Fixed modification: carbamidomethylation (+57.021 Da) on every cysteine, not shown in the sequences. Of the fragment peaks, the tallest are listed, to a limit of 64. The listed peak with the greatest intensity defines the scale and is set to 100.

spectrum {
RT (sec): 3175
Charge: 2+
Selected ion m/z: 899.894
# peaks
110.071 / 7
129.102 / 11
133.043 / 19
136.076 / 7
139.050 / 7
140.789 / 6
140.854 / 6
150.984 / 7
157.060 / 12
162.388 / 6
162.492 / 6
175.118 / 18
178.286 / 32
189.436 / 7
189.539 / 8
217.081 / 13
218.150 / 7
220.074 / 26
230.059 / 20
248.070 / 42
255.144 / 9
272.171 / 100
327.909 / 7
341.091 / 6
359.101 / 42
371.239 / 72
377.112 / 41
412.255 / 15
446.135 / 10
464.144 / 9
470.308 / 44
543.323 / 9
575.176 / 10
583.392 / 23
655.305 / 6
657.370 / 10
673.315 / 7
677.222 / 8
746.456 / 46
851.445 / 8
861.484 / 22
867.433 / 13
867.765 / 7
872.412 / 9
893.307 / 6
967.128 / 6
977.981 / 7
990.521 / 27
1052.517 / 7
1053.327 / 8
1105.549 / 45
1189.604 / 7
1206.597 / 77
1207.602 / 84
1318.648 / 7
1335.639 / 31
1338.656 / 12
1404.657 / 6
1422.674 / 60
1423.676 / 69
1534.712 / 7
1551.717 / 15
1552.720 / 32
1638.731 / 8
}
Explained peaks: 175.118 -> y1 +R | 272.171 -> y2 +P | 371.239 -> y3 +V | 470.308 -> y4 +V | 583.392 -> y5 +I | 746.456 -> y6 +Y | 861.484 -> y7 +D | 990.521 -> y8 +E | 1105.549 -> y9 +D | 1206.597 -> y10 +T | 1335.639 -> y11 +E | 1422.674 -> y12 +S | 1551.717 -> y13 +E | 248.070 -> b2 +CS | 377.112 -> b3 +E | 464.144 -> b4 +S | 1053.327 -> b9 | 255.144 -> y2-NH3 | 1404.657 -> y12-H2O | 230.059 -> b2-H2O | 359.101 -> b3-H2O | 446.135 -> b4-H2O | 575.176 -> b5-H2O | 133.043 -> a1 | 220.074 -> a2 | 217.081 -> internal-SE | 136.076 -> Imm-Y | 1207.602 -> y10 13C | 1423.676 -> y12 13C
Rank 1: CSESETDEDYIVVPR, near certain
Modified residues: only the fixed ones; Share of listed intensity explained: 76%; Cleavages seen: 13 of 14; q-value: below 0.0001; From protein: FYVE, RhoGEF and PH domain-containing protein 5 (FGD5, Q6ZNL6); Species: Homo sapiens; Residues whose order the peaks leave open: C1-S2

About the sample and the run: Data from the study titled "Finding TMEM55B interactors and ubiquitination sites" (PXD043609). Sample source (organism): Homo sapiens. Conditions of this sample: strain: U2OS; material: cells; genotype: overexpression of TMEM55B-GFP; extract: GFP immunoprecipitation, gel bands. Enzyme: trypsin. The mass spectrometer used was Orbitrap Fusion Lumos, with HCD as the fragmentation method.